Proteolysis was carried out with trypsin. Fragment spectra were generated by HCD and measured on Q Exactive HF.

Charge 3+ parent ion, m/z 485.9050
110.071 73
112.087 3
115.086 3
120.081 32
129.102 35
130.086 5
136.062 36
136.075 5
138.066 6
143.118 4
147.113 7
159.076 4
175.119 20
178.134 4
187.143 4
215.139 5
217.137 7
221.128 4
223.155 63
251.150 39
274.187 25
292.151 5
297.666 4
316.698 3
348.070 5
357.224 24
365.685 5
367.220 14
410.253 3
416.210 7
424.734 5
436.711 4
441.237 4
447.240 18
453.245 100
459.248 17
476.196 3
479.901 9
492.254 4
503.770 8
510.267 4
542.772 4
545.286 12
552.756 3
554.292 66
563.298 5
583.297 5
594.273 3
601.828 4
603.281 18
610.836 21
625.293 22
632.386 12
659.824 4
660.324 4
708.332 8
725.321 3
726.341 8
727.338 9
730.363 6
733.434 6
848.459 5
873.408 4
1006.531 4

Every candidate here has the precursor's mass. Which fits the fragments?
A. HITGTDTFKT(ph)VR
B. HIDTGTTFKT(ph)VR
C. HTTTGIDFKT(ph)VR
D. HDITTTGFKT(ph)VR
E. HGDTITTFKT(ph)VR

It is A, HITGTDTFKT(ph)VR.

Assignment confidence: 0.99
Peak labels: immonium H = 110.071; immonium R-NH3 = 112.087; immonium F = 120.081; internal TG = 159.076; y1 = 175.119; internal IT-CO = 187.143; internal IT = 215.139; a2 = 223.155; b2 = 251.150; y2 = 274.187; y4²⁺ = 292.151; y5-H3PO4²⁺ = 316.698; y3-H3PO4 = 357.224; y5²⁺ = 365.685; y6-H3PO4²⁺ = 367.220; y6²⁺ = 416.210; y7-H3PO4²⁺ = 424.734; prec-H3PO4³⁺ = 453.245; prec-H2O³⁺ = 479.901; b5-H2O = 492.254; y9-H3PO4²⁺ = 503.770; b5 = 510.267; b10-H3PO4²⁺ = 542.772; y9²⁺ = 552.756; y10-H3PO4²⁺ = 554.292; y4 = 583.297; y10-H2O²⁺ = 594.273; y10²⁺ = 603.281; y11-H3PO4²⁺ = 610.836; b6 = 625.293; y5-H3PO4 = 632.386; y11²⁺ = 659.824; y11²⁺+i = 660.324; b7-H2O = 708.332; b7 = 726.341; y5 = 730.363; y6-H3PO4 = 733.434; y7-H3PO4 = 848.459; b8 = 873.408; y9-H3PO4 = 1006.531